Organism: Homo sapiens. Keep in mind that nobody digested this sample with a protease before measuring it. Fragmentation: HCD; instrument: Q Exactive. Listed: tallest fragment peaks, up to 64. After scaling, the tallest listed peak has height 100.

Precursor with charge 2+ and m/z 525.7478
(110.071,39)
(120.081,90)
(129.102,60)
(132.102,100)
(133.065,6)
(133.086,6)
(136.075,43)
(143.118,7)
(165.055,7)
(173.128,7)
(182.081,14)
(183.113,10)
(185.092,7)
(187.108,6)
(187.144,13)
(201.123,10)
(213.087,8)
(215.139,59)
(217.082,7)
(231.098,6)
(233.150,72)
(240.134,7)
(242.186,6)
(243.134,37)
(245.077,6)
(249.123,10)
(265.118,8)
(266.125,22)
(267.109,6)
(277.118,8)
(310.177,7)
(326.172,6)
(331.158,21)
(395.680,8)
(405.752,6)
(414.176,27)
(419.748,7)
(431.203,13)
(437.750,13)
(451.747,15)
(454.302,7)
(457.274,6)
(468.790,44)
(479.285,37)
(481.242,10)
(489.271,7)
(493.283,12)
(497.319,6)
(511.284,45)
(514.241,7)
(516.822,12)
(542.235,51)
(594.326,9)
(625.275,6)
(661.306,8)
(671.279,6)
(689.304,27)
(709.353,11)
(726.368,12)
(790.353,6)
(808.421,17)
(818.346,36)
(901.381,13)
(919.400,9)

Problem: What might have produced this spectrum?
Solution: FEHQFETL
Assignment confidence: 98%
Alternatives: n/a

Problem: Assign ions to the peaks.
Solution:
mz,ion
110.071,imm H
120.081,imm F
132.102,y1
213.087,internal ET-H2O
215.139,y2-H2O
231.098,internal ET
233.150,y2
249.123,a2
266.125,internal HQ
267.109,internal EH
277.118,b2
414.176,b3
514.241,a4
542.235,b4
661.306,a5
689.304,b5
790.353,a6
818.346,b6
901.381,b7-H2O
919.400,b7
Likely also present: LEVDLKNGY, 2+, precursor 525.78. Ions: y1 182.081, b2 243.134, y4 481.242, y5 594.326, y6 709.353, y7 808.421